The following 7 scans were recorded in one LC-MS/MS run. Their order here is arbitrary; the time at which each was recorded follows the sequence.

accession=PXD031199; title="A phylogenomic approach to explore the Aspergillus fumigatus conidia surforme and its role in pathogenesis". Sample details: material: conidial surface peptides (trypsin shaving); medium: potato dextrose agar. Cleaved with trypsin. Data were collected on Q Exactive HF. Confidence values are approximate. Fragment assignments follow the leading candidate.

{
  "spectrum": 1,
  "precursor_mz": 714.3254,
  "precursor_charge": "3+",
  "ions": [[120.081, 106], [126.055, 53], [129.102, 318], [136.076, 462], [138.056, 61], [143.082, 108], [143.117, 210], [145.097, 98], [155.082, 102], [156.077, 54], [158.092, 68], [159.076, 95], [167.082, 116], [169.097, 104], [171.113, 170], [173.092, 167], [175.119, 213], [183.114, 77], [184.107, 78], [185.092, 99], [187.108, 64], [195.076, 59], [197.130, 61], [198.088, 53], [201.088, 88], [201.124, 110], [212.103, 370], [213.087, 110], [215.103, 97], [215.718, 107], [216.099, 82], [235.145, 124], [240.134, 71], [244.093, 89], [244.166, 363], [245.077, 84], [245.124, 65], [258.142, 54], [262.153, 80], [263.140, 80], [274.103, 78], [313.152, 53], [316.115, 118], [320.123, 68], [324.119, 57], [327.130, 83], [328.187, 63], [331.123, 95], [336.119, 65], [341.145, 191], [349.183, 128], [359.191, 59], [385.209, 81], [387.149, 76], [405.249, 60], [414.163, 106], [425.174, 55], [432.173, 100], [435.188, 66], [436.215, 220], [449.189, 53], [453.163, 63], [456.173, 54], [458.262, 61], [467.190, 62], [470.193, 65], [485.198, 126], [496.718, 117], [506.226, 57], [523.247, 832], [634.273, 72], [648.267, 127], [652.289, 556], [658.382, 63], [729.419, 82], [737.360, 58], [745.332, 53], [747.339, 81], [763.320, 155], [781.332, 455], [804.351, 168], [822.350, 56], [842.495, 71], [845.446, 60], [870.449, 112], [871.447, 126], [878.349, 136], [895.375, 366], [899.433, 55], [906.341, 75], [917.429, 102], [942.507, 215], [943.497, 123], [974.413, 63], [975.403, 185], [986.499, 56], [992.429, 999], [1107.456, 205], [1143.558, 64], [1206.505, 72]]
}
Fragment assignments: Imm-Y = 136.08; internal-GL-CO = 143.12; a2 = 145.10; b2-H2O = 155.08; y1-NH3 = 158.09; internal-TG = 159.08; internal-GL = 171.11; b2 = 173.09; y1 = 175.12; internal-DP-CO = 185.09; internal-VD-CO = 187.11; internal-GTG-H2O = 198.09; b3-H2O = 212.10; internal-DP = 213.09; internal-VD = 215.10; internal-GTG = 216.10; internal-YV-CO = 235.15; internal-NE = 244.09; y2-NH3 = 245.12; y2 = 262.15; internal-YV = 263.14; internal-TGD = 274.10; b4-H2O = 313.15; internal-DPN = 327.13; internal-LVD = 328.19; internal-GTGD = 331.12; internal-GDY = 336.12; internal-PNE = 341.15; y3 = 349.18; internal-GLVD = 385.21; internal-GDYV = 435.19; y4 = 436.22; internal-DPNE = 456.17; b6-H2O = 485.20; y9 2+ = 496.72; y5 = 523.25; y6-H2O = 634.27; b7-H2O = 648.27; y6 = 652.29; y7-H2O = 763.32; y7 = 781.33; b9-H2O = 804.35; y8-NH3 = 878.35; y8 = 895.38; b10-H2O = 917.43; y9-H2O = 974.41; y9-NH3 = 975.40; y9 = 992.43; y10 = 1107.46
Candidate: ATGTGDYVGLVDPNEESSSSR (prob. 99%)
Retention time: 44.1 min

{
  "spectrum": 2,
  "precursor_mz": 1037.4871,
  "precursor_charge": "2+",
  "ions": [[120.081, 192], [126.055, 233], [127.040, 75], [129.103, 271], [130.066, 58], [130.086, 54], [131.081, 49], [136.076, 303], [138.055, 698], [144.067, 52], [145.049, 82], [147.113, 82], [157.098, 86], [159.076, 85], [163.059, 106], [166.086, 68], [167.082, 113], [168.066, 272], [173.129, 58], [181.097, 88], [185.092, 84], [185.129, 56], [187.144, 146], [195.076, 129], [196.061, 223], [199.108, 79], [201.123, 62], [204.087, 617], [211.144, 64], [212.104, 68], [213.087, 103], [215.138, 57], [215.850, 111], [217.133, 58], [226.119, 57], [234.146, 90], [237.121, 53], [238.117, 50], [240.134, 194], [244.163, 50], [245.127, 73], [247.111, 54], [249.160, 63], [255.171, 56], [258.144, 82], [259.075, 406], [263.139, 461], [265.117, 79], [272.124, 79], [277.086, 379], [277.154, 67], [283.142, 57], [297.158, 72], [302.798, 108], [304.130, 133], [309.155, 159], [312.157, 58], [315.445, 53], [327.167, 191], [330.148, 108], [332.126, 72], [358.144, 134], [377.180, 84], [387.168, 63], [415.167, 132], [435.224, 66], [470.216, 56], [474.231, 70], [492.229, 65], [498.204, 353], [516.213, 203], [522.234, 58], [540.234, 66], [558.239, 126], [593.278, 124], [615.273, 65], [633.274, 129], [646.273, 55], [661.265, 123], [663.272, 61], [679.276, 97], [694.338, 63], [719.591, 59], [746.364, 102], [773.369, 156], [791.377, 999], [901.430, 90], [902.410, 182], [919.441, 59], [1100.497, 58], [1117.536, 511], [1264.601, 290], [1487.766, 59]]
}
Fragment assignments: Imm-F = 120.08; y1-H2O = 129.10; y1-NH3 = 130.09; Imm-Y = 136.08; y1 = 147.11; b2-CH4SO = 213.09; y2 = 234.15; internal-VGT-H2O = 240.13; internal-VGT = 258.14; b2-H2O = 259.08; b2 = 277.09; internal-M[+15.9949]VG = 304.13; internal-PTQ-H2O = 309.16; b3-CH4SO = 312.16; internal-PTQ = 327.17; b3-H2O = 358.14; b4-H2O = 415.17; internal-GTYI = 435.22; y4 = 492.23; b5-H2O = 516.21; internal-PTTEE = 558.24; y5 = 593.28; b6-H2O = 679.28; y6 = 694.34; y7-H2O = 773.37; y7 = 791.38; y8-H2O = 901.43; y8-NH3 = 902.41; y8 = 919.44; y10-NH3 = 1100.50; y10 = 1117.54; y11 = 1264.60
Candidate: EM[+15.9949]VGTYIFPTQPTTEESK (prob. 99%)
Retention time: 50.3 min

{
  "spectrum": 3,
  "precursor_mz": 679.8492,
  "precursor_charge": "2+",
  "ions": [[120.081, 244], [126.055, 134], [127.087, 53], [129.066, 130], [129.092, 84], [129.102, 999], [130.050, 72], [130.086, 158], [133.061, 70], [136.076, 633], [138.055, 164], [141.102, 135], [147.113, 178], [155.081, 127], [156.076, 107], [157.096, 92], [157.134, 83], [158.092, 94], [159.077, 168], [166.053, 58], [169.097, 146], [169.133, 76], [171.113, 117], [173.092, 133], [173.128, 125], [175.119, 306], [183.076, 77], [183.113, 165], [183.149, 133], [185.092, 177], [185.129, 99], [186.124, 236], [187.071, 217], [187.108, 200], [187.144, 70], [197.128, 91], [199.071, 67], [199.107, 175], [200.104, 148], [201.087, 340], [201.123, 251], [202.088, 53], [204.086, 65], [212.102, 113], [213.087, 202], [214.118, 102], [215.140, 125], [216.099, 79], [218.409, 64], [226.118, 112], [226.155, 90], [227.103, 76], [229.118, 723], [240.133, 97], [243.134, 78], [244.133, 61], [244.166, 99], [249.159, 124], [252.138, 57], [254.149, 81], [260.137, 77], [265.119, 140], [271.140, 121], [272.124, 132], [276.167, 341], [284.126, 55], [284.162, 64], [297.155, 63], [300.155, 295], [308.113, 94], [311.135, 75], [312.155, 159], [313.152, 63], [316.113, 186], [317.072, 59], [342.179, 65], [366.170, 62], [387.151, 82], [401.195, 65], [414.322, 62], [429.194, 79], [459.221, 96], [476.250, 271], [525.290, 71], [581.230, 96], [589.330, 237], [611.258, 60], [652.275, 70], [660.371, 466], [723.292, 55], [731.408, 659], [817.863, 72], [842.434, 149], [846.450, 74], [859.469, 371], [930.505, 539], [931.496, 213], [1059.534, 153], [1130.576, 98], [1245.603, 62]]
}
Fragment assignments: y1-NH3 = 158.09; y1 = 175.12; a2 = 201.12; b2 = 229.12; internal-AQA = 271.14; internal-AEA = 272.12; y2 = 276.17; b3 = 300.16; internal-DAE = 316.11; internal-AQAA = 342.18; internal-DAEA = 387.15; b4 = 429.19; y4-NH3 = 459.22; y4 = 476.25; y5 = 589.33; b6-NH3 = 611.26; y6 = 660.37; y7 = 731.41; y8-NH3 = 842.43; y8 = 859.47; y9 = 930.51; y10 = 1059.53; y11 = 1130.58; y12 = 1245.60
Candidate: LDAEAQAAIAETR (prob. 99%)
Retention time: 38.5 min

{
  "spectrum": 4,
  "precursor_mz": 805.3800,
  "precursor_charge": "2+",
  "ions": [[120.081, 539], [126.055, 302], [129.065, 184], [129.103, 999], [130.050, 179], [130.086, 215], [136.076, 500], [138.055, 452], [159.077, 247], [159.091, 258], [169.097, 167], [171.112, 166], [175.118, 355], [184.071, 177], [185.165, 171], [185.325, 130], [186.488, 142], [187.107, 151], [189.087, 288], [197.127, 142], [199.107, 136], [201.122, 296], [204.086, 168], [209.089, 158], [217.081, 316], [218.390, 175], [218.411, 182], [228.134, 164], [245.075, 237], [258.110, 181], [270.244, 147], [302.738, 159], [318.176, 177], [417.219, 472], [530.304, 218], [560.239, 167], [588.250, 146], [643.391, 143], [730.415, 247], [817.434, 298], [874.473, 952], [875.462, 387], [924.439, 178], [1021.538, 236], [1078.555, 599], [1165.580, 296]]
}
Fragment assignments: Imm-F = 120.08; y1 = 175.12; a2 = 189.09; b2 = 217.08; internal-LGG = 228.13; y5 = 417.22; y6 = 530.30; y7 = 643.39; y8 = 730.42; y10 = 874.47; y11 = 1021.54; y12 = 1078.56; y13 = 1165.58
Candidate: SENNSGFGSSLLGGGAR (prob. 99%)
Retention time: 45.8 min

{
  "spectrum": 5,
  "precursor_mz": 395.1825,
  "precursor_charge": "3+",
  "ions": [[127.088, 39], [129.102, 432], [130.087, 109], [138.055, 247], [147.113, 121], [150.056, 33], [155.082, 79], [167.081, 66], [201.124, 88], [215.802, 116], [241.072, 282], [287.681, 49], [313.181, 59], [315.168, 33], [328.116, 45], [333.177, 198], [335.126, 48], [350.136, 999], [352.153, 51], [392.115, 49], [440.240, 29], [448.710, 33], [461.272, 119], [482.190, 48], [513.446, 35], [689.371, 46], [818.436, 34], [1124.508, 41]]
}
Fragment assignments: y1-H2O = 129.10; y1-NH3 = 130.09; y1 = 147.11; b2-CH4SO = 155.08; y5 2+ = 287.68; y3-H2O = 315.17; y3 = 333.18; internal-M[+15.9949]ED = 392.12; y4 = 461.27; y7 = 818.44
Candidate: AM[+15.9949]M[+15.9949]EDLKGEK (prob. 99%)
Retention time: 20.6 min

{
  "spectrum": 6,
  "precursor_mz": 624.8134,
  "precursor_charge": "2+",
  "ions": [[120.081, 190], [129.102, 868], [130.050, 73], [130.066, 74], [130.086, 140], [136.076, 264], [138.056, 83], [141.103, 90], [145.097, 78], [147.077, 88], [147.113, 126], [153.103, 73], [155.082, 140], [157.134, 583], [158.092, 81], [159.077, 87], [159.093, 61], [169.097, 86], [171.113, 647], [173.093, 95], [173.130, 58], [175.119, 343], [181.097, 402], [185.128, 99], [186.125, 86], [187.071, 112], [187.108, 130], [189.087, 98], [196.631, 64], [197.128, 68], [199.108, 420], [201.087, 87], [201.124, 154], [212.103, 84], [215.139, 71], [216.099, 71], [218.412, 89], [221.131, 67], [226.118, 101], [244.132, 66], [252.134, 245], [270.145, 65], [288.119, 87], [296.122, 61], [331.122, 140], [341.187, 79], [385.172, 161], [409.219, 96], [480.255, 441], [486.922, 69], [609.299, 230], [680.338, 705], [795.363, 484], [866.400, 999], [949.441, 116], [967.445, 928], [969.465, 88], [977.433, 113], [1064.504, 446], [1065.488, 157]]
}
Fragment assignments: Imm-Y = 136.08; internal-TA-CO = 145.10; internal-TA-H2O = 155.08; a2 = 157.13; y1-NH3 = 158.09; internal-AD-CO = 159.08; internal-PT-CO = 171.11; internal-TA = 173.09; y1 = 175.12; internal-PT-H2O = 181.10; b2 = 185.13; internal-AD = 187.07; internal-PT = 199.11; internal-AE = 201.09; internal-PTA-H2O = 252.13; internal-PTA = 270.15; internal-TAD = 288.12; internal-PTAD = 385.17; y3 = 409.22; y4 = 480.26; y5 = 609.30; y6 = 680.34; y7 = 795.36; y8 = 866.40; y9-H2O = 949.44; y9 = 967.45; y10 = 1064.50
Candidate: AIPTADAEAYAR (prob. 99%)
Retention time: 38.8 min

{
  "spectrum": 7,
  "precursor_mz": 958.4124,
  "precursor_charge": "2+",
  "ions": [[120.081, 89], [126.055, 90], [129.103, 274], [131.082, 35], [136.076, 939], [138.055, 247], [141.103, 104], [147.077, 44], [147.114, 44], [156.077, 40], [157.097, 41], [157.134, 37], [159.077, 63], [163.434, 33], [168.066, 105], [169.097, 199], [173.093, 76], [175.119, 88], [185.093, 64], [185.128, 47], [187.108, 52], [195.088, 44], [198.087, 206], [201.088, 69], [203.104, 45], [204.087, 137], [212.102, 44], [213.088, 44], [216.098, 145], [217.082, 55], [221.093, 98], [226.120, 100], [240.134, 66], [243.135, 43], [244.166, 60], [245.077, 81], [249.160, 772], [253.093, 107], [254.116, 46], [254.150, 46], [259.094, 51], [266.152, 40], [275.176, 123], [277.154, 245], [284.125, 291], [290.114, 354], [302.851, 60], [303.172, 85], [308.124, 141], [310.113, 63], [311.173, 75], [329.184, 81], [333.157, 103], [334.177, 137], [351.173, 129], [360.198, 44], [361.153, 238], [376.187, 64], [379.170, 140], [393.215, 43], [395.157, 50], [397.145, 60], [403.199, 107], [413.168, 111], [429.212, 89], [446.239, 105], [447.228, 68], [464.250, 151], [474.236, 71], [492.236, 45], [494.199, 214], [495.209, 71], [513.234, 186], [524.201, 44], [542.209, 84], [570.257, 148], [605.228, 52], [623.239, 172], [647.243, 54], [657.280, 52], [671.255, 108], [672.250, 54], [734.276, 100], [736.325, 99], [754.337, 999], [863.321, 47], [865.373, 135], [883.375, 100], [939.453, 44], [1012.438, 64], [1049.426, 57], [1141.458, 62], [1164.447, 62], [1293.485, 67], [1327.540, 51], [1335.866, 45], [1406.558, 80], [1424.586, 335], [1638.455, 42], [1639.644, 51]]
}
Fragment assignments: Imm-Y = 136.08; internal-GSA-H2O = 198.09; internal-GSA = 216.10; internal-APA = 240.13; y2-H2O = 243.14; a2 = 249.16; b2 = 277.15; internal-PAD = 284.13; internal-YGS-H2O = 290.11; internal-YGS = 308.12; internal-GHD = 310.11; b3 = 334.18; internal-PSGH = 379.17; internal-SGHD = 397.15; b4-H2O = 403.20; internal-PADE = 413.17; a5 = 464.25; b5-H2O = 474.24; b5 = 492.24; internal-PSGHD = 494.20; y4 = 513.23; internal-PADEE = 542.21; y5 = 570.26; internal-PSGHDE = 623.24; y6 = 657.28; internal-PADEEE = 671.26; y7-H2O = 736.33; y7 = 754.34; y8-H2O = 865.37; y8 = 883.38; y9 = 1012.44; y10 = 1141.46; y12 = 1327.54; y13-H2O = 1406.56; y13 = 1424.59; y16 = 1639.64
Candidate: LYGSAPADEEEPSGHDEL (prob. 99%)
Retention time: 40.9 min